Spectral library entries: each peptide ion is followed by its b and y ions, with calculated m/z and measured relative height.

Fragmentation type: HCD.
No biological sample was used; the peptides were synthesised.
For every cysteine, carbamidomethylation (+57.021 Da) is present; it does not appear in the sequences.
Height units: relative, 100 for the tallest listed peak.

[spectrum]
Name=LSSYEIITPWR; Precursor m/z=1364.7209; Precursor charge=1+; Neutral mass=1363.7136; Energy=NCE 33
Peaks
- m/z=175.119 h=81 label=y1
- m/z=451.219 h=9 label=b4
- m/z=458.251 h=94 label=y3
- m/z=559.299 h=34 label=y4
- m/z=580.261 h=100 label=b5
- m/z=672.383 h=24 label=y5
- m/z=693.345 h=64 label=b6
- m/z=785.467 h=99 label=y6
- m/z=907.477 h=13 label=b8
- m/z=914.509 h=12 label=y7
- m/z=1077.573 h=14 label=y8

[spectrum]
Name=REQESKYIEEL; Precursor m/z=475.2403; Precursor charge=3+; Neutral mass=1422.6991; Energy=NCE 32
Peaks
- m/z=132.102 h=100 label=y1
- m/z=286.151 h=8 label=b2
- m/z=414.210 h=12 label=b3
- m/z=461.225 h=35 label=b7^2
- m/z=517.767 h=31 label=b8^2
- m/z=543.252 h=30 label=b4
- m/z=582.288 h=17 label=b9^2
- m/z=630.284 h=37 label=b5
- m/z=646.810 h=15 label=b10^2
- m/z=758.379 h=28 label=b6
- m/z=921.442 h=11 label=b7

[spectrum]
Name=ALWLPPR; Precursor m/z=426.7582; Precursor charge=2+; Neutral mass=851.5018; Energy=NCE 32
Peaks
- m/z=175.119 h=19 label=y1
- m/z=185.128 h=10 label=b2
- m/z=272.172 h=33 label=y2
- m/z=369.224 h=100 label=y3
- m/z=371.208 h=9 label=b3
- m/z=391.240 h=2 label=y6^2
- m/z=482.309 h=46 label=y4
- m/z=484.292 h=2 label=b4
- m/z=668.388 h=57 label=y5
- m/z=781.472 h=1 label=y6

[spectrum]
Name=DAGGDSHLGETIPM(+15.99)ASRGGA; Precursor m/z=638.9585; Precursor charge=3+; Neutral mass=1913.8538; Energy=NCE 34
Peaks
- m/z=147.076 h=1 label=y2
- m/z=187.071 h=13 label=b2
- m/z=204.098 h=1 label=y3
- m/z=244.093 h=3 label=b3
- m/z=301.114 h=1 label=b4
- m/z=333.155 h=1 label=y7^2
- m/z=360.199 h=1 label=y4
- m/z=381.682 h=100 label=y8^2
- m/z=416.141 h=1 label=b5
- m/z=438.224 h=1 label=y9^2
- m/z=447.231 h=6 label=y5
- m/z=518.268 h=23 label=y6
- m/z=520.718 h=2 label=b11^2
- m/z=640.232 h=8 label=b7
- m/z=665.304 h=12 label=y7
- m/z=750.367 h=1 label=y15^2
- m/z=753.316 h=11 label=b8
- m/z=762.356 h=44 label=y8
- m/z=810.338 h=4 label=b9
- m/z=864.902 h=1 label=y18^2
- m/z=939.380 h=7 label=b10
- m/z=976.488 h=1 label=y10
- m/z=1040.428 h=12 label=b11
- m/z=1153.512 h=2 label=b12
- m/z=1162.552 h=1 label=y12

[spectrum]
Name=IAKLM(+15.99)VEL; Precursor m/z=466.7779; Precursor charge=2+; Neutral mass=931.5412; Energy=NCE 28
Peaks
- m/z=132.102 h=99 label=y1
- m/z=185.128 h=37 label=b2
- m/z=261.145 h=7 label=y2
- m/z=287.175 h=16 label=b5^2
- m/z=313.223 h=6 label=b3
- m/z=336.709 h=27 label=b6^2
- m/z=401.231 h=35 label=b7^2
- m/z=426.307 h=10 label=b4
- m/z=507.248 h=5 label=y4
- m/z=573.343 h=50 label=b5
- m/z=620.332 h=5 label=y5
- m/z=672.411 h=77 label=b6
- m/z=748.427 h=70 label=y6
- m/z=801.454 h=67 label=b7
- m/z=819.464 h=100 label=y7

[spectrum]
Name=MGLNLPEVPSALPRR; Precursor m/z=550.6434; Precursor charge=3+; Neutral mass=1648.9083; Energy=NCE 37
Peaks
- m/z=175.119 h=12 label=y1
- m/z=189.069 h=16 label=b2
- m/z=302.153 h=9 label=b3
- m/z=350.217 h=1 label=y6^2
- m/z=398.743 h=26 label=y7^2
- m/z=416.196 h=8 label=b4
- m/z=428.273 h=5 label=y3
- m/z=448.277 h=32 label=y8^2
- m/z=512.799 h=6 label=y9^2
- m/z=529.280 h=4 label=b5
- m/z=541.357 h=2 label=y4
- m/z=561.325 h=100 label=y10^2
- m/z=612.394 h=1 label=y5
- m/z=617.867 h=12 label=y11^2
- m/z=674.888 h=16 label=y12^2
- m/z=699.426 h=3 label=y6
- m/z=731.430 h=4 label=y13^2
- m/z=759.941 h=14 label=y14^2
- m/z=796.479 h=34 label=y7
- m/z=895.547 h=4 label=y8
- m/z=1024.590 h=2 label=y9
- m/z=1121.643 h=6 label=y10

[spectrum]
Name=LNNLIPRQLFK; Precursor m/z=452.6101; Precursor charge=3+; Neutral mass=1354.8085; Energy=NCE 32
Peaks
- m/z=147.113 h=17 label=y1
- m/z=228.134 h=36 label=b2
- m/z=294.181 h=13 label=y2
- m/z=342.177 h=30 label=b3
- m/z=346.216 h=1 label=y5^2
- m/z=394.742 h=34 label=y6^2
- m/z=407.265 h=2 label=y3
- m/z=451.285 h=15 label=y7^2
- m/z=455.261 h=2 label=b4
- m/z=475.283 h=1 label=b8^2
- m/z=507.827 h=7 label=y8^2
- m/z=535.324 h=2 label=y4
- m/z=564.848 h=16 label=y9^2
- m/z=621.870 h=22 label=y10^2
- m/z=691.425 h=3 label=y5
- m/z=788.478 h=100 label=y6
- m/z=901.562 h=21 label=y7
- m/z=949.558 h=5 label=b8
- m/z=1014.646 h=7 label=y8